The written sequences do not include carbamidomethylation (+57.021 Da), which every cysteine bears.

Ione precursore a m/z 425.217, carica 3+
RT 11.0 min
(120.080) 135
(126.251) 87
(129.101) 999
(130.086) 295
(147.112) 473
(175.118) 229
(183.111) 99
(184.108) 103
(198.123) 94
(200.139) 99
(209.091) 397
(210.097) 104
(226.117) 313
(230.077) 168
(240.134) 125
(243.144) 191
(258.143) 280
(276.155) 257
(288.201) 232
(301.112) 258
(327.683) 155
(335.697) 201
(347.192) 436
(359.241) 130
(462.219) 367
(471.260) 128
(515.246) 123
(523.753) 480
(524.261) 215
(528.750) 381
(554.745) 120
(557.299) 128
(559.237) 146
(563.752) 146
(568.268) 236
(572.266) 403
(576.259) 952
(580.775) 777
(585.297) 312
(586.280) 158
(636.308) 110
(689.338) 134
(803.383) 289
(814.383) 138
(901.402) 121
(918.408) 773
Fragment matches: y1 +K at 147.11; y2 +E at 276.16; y3 +A at 347.19; y4 +D at 462.22; y5 +N at 576.26; y6 +I at 689.34; y7 +N at 803.38; y8 +D at 918.41; y9++ +K at 523.75; y10++ +N at 580.78; b4 at 471.26; b5 +N at 585.30; y1-H2O at 129.10; y1-NH3 at 130.09; y2-H2O at 258.14; y5-NH3 at 559.24; y8-NH3 at 901.40; y9-NH3++ at 515.25; y10-NH3++ at 572.27; b5-NH3 at 568.27; a2 at 200.14; a5 at 557.30; internal DN at 230.08; internal NK at 243.14; internal NDA at 301.11
Top hit: INKDNINDAEK 0.99
PTMs: none | Theoretical neutral mass: 1272.6310 Da | Intensity explained: 71% | Backbone bonds with an ion: 10 of 10 | From protein: ABC transporter domain-containing protein (abcf-3, Q20306) | Protein positions: 276-286 | Species: Caenorhabditis elegans | Observed mass: 1272.629 Da | Order taken from the database: none

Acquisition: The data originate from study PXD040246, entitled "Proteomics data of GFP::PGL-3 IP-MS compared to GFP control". This one is from Caenorhabditis elegans. Conditions of this sample: material: embryos; treatment: heat stress (26 °C); extract: GFP-Trap immunoprecipitation. Protease for the digest: trypsin. The spectra come from Orbitrap Exploris 480, and fragmentation was by HCD.